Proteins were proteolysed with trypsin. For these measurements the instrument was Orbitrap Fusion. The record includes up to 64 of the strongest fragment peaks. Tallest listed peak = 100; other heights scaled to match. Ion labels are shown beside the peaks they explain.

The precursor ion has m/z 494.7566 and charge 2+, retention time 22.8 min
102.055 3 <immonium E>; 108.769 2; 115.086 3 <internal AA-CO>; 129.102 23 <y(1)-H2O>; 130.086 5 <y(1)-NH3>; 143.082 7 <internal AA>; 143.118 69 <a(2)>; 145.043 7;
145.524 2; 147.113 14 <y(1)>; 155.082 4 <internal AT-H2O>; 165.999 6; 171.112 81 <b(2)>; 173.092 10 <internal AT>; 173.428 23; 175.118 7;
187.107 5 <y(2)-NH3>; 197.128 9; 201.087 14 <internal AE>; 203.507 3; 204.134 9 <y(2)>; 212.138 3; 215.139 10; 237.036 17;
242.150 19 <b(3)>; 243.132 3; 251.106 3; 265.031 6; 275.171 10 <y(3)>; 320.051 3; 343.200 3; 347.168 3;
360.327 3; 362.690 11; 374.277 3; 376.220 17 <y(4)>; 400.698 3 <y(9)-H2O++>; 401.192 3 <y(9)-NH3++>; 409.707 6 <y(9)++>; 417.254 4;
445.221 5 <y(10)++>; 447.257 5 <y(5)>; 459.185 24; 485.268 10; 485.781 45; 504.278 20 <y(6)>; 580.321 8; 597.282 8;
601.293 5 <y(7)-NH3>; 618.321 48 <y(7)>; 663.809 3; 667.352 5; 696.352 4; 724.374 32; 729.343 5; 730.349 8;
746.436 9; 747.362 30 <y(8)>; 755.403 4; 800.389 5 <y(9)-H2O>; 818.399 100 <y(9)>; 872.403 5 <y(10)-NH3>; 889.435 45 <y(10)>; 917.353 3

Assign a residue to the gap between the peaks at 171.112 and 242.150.
The spacing of 71.038 matches alanine (A), whose residue mass is 71.037.

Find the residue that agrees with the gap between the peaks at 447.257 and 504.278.
The step is 57.021; glycine (G) has residue mass 57.021 and matches it.

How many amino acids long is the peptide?
A total of 11 residues.

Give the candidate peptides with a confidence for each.
VAAENGATAGK, 0.99